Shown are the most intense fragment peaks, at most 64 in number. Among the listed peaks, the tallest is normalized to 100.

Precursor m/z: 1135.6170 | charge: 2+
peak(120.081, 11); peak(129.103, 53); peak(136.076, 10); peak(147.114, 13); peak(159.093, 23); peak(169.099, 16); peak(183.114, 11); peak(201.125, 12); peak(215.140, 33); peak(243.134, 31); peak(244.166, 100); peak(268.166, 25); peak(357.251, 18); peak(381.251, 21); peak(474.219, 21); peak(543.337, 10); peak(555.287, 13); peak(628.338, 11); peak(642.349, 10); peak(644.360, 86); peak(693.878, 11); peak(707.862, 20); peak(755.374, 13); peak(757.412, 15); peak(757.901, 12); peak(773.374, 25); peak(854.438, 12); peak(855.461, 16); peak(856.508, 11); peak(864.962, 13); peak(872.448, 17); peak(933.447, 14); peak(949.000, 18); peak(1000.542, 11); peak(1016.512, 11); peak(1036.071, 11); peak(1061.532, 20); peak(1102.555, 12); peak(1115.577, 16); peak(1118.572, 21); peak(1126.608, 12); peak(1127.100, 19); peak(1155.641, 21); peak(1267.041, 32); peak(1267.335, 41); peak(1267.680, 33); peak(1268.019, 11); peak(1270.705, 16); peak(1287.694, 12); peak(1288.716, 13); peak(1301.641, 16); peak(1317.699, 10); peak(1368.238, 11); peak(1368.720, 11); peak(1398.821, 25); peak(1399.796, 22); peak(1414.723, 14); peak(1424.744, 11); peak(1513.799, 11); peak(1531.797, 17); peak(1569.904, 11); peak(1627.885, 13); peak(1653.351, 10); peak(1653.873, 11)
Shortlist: {"VTASDVEAVKDADIVITWLPK": "confident, 99%"}
PTMs: none; Chemical formula: C103H168N24O33; Calculated monoisotopic mass: 2269.2206 Da; Explained intensity: 45%; Backbone bonds with an ion: 13 of 20; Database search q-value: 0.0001; Measured neutral mass: 2269.219 Da
Peak identities: 244.17 = y2, 129.10 = y1-18, 773.37 = b8, 1398.82 = y12, 159.09 = immonium W, 474.22 = b5, 707.86 = b14^2, 1127.10 = prec-17^2, 357.25 = y3, 949.00 = b18-17^2, 872.45 = b9, 855.46 = b17-18^2, 1115.58 = b11, 1301.64 = b13, 1270.71 = y11, 757.41 = b15^2, 1414.72 = b14, 755.37 = b8-18, 147.11 = y1, 555.29 = b6-18, 1126.61 = prec-18^2, 201.13 = b2, 854.44 = b9-18, 1513.80 = b15, 1000.54 = b10, 183.11 = b2-18, 543.34 = y4

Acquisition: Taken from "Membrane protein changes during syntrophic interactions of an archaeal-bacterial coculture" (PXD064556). Organisms in this study: Nitratidesulfovibrio vulgaris str. Hildenborough and Methanococcus maripaludis S2. The sample: treatment: monoculture; material: whole cells; medium: CCMA medium, anaerobic, 37 °C; time: stationary phase. enzyme=trypsin. Tandem mass spectra were obtained on Orbitrap Exploris 480 by means of HCD fragmentation.